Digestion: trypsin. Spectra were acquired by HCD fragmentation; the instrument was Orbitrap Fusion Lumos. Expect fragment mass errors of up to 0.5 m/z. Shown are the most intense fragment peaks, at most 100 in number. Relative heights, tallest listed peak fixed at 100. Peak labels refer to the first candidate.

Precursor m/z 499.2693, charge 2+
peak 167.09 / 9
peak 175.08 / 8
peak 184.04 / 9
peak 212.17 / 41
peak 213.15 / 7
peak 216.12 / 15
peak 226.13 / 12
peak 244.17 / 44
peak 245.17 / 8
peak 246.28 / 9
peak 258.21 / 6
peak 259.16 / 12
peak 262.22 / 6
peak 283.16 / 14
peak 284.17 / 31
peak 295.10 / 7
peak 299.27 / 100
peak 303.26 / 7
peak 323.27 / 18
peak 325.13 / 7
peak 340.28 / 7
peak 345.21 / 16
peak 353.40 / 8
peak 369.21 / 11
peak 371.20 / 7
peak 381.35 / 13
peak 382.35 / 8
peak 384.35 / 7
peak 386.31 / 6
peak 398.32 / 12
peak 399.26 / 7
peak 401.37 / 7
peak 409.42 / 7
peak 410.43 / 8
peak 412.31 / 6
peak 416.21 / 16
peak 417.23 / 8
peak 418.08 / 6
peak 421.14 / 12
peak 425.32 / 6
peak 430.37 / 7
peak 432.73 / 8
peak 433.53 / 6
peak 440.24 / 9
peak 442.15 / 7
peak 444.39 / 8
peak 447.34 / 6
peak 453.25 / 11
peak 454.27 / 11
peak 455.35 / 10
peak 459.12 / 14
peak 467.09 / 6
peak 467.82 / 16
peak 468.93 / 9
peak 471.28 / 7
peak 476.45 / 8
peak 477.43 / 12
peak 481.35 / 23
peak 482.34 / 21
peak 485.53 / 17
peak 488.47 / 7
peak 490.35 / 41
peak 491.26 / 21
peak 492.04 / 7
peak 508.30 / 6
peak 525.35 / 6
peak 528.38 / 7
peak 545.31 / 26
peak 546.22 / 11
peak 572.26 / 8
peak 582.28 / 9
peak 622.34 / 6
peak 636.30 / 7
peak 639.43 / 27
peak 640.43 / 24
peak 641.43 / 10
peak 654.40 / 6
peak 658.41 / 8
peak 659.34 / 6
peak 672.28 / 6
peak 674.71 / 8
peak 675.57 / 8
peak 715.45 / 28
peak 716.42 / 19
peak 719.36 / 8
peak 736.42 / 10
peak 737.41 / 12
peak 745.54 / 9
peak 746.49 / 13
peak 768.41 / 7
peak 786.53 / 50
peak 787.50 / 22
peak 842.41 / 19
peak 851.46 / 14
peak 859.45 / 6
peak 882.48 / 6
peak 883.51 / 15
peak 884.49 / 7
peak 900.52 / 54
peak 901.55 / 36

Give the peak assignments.
184.04 a2; 212.17 b2; 244.17 y2; 283.16 b3; 340.28 b4; 345.21 y3; 416.21 y4; 425.32 a5; 453.25 b5; 490.35 precursor-H2O++; 528.38 y5-NH3; 545.31 y5; 546.22 y5 isotope; 582.28 b6; 636.30 b7-NH3; 658.41 y6; 715.45 y7; 736.42 b8-H2O; 737.41 b8-NH3; 768.41 y8-H2O; 786.53 y8; 787.50 y8 isotope; 851.46 b9; 882.48 y9-H2O; 883.51 y9-NH3; 884.49 y9-NH3 isotope; 900.52 y9; 901.55 y9 isotope

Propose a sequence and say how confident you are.
PNAGLEATPK
How sure: confident, 99%